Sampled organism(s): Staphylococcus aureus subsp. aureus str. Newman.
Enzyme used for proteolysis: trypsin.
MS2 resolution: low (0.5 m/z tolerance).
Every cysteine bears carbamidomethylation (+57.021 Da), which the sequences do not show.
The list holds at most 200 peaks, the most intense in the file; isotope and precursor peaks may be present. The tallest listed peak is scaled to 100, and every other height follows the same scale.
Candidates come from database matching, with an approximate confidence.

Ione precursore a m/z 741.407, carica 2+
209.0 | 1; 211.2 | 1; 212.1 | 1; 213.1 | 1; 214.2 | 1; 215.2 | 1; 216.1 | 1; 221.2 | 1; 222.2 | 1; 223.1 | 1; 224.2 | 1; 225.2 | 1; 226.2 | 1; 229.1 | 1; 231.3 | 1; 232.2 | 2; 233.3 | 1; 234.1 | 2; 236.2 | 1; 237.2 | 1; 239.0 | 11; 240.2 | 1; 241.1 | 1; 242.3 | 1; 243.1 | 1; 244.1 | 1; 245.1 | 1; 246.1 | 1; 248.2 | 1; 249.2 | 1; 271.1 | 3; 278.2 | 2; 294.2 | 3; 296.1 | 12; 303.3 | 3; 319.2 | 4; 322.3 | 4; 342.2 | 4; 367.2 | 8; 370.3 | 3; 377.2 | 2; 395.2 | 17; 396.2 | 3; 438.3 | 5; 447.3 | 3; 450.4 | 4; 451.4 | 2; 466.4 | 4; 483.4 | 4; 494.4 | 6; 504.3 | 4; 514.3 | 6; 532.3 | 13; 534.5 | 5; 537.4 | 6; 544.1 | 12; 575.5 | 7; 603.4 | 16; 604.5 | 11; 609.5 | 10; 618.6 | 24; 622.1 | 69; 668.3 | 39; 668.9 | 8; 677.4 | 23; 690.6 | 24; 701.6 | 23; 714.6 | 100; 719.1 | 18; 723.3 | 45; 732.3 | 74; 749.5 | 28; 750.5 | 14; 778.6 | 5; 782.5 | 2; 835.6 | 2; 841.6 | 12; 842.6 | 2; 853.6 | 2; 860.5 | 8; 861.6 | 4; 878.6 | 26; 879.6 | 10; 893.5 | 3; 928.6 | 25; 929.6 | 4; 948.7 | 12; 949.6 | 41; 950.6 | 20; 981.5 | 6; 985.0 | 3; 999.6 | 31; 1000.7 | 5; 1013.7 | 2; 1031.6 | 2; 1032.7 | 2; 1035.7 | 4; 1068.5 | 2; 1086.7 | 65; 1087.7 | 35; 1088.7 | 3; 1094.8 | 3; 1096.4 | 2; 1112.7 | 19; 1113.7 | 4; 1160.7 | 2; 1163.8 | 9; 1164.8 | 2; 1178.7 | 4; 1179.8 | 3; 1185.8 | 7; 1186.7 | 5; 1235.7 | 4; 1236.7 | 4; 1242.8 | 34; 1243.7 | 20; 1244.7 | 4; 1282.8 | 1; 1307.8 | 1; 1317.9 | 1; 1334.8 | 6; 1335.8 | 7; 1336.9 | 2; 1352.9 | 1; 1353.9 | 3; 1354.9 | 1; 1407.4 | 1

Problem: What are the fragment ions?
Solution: 271.1 -> b(3), 319.2 -> y(3), 342.2 -> a(4), 370.3 -> b(4), 447.3 -> y(4), 466.4 -> b(5)-NH3, 483.4 -> b(5), 534.5 -> y(5), 537.4 -> b(6)-NH3, 732.3 -> precursor-H2O++, 778.6 -> b(8), 835.6 -> b(9), 841.6 -> y(8), 842.6 -> y(8) isotope, 928.6 -> y(9), 929.6 -> y(9) isotope, 948.7 -> b(10), 981.5 -> y(10)-H2O, 999.6 -> y(10), 1000.7 -> y(10) isotope, 1035.7 -> b(11), 1094.8 -> y(11)-H2O, 1112.7 -> y(11), 1113.7 -> y(11) isotope, 1163.8 -> b(12), 1164.8 -> b(12) isotope, 1335.8 -> b(14), 1336.9 -> b(14) isotope

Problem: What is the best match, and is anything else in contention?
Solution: VGNVLASHGLSKGDK
P(correct): 99%

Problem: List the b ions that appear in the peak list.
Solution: b3, b4, b5, b8, b9, b10, b11, b12 and b14.